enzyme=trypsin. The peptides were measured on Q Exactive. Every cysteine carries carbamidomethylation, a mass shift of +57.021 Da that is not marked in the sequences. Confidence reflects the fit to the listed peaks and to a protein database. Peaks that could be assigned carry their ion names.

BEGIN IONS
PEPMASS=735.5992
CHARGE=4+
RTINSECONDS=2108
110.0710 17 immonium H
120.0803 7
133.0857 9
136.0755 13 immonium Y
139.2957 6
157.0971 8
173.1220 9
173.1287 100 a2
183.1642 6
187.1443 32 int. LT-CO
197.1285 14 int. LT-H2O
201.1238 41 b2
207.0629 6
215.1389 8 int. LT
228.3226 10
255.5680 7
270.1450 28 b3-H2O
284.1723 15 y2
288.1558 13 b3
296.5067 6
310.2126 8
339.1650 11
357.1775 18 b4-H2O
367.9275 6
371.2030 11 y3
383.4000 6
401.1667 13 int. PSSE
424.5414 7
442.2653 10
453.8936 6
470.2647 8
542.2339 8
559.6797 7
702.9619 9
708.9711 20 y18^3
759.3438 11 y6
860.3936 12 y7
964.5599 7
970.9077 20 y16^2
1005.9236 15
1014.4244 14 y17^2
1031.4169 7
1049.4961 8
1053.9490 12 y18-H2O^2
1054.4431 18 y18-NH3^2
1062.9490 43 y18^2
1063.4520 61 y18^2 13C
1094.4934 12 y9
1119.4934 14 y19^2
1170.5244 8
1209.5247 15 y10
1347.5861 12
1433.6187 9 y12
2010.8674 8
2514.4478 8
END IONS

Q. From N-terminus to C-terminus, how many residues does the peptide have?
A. Residue count: 26.

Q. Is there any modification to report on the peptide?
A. No, nothing to report.

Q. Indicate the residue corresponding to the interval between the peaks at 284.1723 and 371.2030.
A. Gap of 87.0307 observed, consistent with residue mass 87.0320 for serine (S).

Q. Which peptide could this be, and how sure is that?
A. SLSSILTLPSSEYQSHDAYTCEVSHK - almost certain

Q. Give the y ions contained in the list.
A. y2, y3, y6, y7, y9, y10, y12, y16, y17, y18 and y19.

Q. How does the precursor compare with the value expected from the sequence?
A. Calculated m/z 735.5986 implies an error of +0.8 ppm.